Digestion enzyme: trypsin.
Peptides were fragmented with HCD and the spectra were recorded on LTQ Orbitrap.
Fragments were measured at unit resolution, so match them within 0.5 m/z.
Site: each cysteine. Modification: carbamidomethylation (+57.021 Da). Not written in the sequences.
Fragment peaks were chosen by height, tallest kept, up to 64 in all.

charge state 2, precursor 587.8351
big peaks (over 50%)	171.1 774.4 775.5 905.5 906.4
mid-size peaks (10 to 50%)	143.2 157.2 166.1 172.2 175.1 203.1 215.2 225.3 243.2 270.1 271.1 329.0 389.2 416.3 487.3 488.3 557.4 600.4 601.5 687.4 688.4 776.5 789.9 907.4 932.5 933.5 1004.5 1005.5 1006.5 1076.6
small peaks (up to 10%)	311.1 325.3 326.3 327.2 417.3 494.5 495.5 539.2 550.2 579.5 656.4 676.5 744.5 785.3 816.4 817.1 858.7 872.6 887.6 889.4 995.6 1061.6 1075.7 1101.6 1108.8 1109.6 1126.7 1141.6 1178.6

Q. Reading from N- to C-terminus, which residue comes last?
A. That is arginine (R).

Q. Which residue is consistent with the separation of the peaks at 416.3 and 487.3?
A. The difference is 71.0, which corresponds to alanine (A), residue mass 71.0.

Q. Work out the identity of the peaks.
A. 175.1 is y1 +R | 416.3 is y4 +GAL | 487.3 is y5 +A | 600.4 is y6 +L | 687.4 is y7 +S | 774.4 is y8 +S | 905.5 is y9 +M | 1004.5 is y10 +V | 1075.7 is y11 +A | 171.1 is b2 +VA | 270.1 is b3 +V | 816.4 is b9 | 157.2 is y1-H2O | 143.2 is a2 | 417.3 is y4 M+1

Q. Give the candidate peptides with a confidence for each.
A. VAVMSSLAGALR (high, 99%)